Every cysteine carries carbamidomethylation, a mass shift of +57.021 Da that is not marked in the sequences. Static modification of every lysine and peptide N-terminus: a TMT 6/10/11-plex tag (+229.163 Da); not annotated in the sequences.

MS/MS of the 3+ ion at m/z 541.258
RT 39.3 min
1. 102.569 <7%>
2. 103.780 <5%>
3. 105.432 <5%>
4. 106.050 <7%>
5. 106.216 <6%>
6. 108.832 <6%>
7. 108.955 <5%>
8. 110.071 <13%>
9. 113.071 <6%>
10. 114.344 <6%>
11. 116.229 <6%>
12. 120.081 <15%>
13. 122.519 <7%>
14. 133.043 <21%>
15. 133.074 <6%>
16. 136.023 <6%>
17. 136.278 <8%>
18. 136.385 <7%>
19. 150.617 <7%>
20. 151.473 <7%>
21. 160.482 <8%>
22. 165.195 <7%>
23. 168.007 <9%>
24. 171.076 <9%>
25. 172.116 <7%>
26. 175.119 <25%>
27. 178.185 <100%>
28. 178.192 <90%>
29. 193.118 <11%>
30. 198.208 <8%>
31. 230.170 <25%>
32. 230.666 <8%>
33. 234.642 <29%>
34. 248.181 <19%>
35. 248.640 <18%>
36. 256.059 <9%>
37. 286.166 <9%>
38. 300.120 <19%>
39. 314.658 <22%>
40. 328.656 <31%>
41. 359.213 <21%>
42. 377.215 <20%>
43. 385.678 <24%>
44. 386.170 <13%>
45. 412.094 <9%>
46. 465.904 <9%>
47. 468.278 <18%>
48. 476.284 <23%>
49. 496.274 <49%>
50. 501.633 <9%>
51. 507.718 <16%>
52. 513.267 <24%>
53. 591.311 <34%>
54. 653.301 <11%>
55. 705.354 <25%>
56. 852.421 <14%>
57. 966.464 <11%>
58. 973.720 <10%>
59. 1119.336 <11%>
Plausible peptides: {"EHCNFNDVTTR": 0.99}
Cleavages seen: 9 of 10; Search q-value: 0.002; Species: Homo sapiens; Neutral mass: 1620.752 Da; Residues whose order the peaks leave open: none
Labelled peaks:
110.071	imm. H
120.081	imm. F
133.043	imm. C(cam)
175.119	y1
230.170	tag ion
248.640	b2 2+
328.656	b3 2+
359.213	b1
377.215	y3
385.678	b4 2+
468.278	a2
476.284	y4
496.274	b2
507.718	b6-NH3 2+
591.311	y5
705.354	y6
852.421	y7
966.464	y8

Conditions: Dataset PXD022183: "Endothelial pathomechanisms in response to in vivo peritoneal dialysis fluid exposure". Sample source (organism): Homo sapiens. The study examines how exposure to conventional glucose-based peritoneal dialysis fluid changes the proteome of peritoneal vascular endothelium. Omental arterioles were micro-dissected from biopsies of children on peritoneal dialysis and of age-matched controls with normal renal function, then compared by TMT multiplexed proteomics; a parallel in vitro endothelial cell model tested dialysis fluid with and without alanyl-glutamine. Digestion protease: trypsin. Acquisition: HCD on Q Exactive.